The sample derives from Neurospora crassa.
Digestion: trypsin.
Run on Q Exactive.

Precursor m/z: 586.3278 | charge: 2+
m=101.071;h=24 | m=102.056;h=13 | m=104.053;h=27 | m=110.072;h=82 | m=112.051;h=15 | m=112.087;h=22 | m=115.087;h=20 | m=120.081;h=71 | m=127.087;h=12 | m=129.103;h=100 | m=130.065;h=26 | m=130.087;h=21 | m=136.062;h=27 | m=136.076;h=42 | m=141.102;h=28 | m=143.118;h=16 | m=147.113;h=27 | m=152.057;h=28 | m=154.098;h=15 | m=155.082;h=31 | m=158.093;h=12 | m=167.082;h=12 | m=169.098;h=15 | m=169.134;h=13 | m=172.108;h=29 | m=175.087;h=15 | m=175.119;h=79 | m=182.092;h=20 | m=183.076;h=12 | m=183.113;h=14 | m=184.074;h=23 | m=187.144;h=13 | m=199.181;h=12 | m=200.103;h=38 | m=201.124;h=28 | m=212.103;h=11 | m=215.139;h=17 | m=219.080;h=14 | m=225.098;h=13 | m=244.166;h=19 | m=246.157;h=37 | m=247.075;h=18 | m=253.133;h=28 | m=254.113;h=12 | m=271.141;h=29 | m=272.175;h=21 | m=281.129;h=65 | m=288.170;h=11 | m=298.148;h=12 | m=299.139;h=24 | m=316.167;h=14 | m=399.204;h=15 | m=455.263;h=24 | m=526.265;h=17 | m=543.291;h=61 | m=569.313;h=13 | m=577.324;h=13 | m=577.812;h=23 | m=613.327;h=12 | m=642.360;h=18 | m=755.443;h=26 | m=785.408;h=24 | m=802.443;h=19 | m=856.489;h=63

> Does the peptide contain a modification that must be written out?
No, none.

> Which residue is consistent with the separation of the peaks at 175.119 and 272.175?
A difference of 97.056 is observed; it matches proline (P), residue mass 97.053.

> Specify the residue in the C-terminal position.
Arginine, written R.

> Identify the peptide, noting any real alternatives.
QAAVTAAMRPR [probable]

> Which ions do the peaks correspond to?
| m/z | ion |
|---|---|
| 175.12 | y1 |
| 200.10 | b2 |
| 271.14 | b3 |
| 172.11 | a2 |
| 253.13 | b3-H2O |
| 104.05 | Imm-M |
| 785.41 | y7-NH3 |
| 101.07 | a1 |
| 577.81 | parent-NH3²⁺ |
| 112.09 | Imm-R-NH3 |
| 272.18 | y2 |
| 182.09 | b2-H2O |
| 802.44 | y7 |
| 577.32 | parent-H2O²⁺ |
| 158.09 | y1-NH3 |
| 254.11 | b3-NH3 |
| 613.33 | b7 |
| 183.08 | b2-NH3 |

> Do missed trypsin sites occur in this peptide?
Count: 0.

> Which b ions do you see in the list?
b2, b3 and b7.

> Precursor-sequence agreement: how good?
Calculated m/z: 586.3219; error: +10.1 ppm.